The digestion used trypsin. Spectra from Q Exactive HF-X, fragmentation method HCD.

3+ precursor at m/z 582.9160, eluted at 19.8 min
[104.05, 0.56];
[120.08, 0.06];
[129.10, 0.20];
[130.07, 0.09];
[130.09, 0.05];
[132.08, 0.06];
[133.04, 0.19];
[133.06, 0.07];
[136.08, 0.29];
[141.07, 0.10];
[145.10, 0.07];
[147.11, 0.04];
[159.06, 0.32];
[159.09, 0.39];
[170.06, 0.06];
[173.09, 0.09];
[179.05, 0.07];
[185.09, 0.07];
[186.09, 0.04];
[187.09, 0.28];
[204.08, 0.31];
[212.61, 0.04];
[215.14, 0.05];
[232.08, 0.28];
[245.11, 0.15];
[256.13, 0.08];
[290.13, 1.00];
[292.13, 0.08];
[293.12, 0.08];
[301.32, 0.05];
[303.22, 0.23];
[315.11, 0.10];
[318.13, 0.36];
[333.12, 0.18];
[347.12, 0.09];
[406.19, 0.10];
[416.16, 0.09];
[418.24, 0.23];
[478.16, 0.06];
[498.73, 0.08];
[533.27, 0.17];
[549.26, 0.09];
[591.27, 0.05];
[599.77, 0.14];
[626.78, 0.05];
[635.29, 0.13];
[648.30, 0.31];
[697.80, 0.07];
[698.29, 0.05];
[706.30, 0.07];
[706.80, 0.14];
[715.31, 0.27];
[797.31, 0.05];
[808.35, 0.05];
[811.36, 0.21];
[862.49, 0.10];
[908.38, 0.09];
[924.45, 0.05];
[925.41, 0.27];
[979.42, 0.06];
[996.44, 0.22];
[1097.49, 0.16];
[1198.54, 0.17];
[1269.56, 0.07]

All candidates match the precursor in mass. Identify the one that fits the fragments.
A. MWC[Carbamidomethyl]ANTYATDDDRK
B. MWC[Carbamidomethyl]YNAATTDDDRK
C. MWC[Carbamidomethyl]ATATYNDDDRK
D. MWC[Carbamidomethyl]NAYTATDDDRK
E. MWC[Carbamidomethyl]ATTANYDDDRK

MWC[Carbamidomethyl]ATTANYDDDRK, choice E. Matching b and y ions: 13 for A, 11 for B, 15 for C, 11 for D and 18 for E.

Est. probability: 0.99
Annotated peaks:
104.05 → imm. M
129.10 → y1-18
130.09 → y1-17
133.04 → imm. C(cam)
136.08 → imm. Y
145.10 → internal-AT-28
147.11 → y1
159.09 → imm. W
173.09 → internal-AT
186.09 → internal-AN
204.08 → internal-C[Carbamidomethyl]A-28
232.08 → internal-C[Carbamidomethyl]A
290.13 → a2
303.22 → y2
315.11 → internal-C[Carbamidomethyl]AT-18
318.13 → b2
333.12 → internal-C[Carbamidomethyl]AT
347.12 → internal-WC[Carbamidomethyl]
406.19 → y6^2+
418.24 → y3
478.16 → b3
498.73 → y8^2+
533.27 → y4
591.27 → y10-17^2+
599.77 → y10^2+
626.78 → y11-17^2+
635.29 → y11^2+
648.30 → y5
706.30 → y12-18^2+
706.80 → y12-17^2+
715.31 → y12^2+
808.35 → y13^2+
811.36 → y6
908.38 → y7-17
925.41 → y7
979.42 → y8-17
996.44 → y8
1097.49 → y9
1198.54 → y10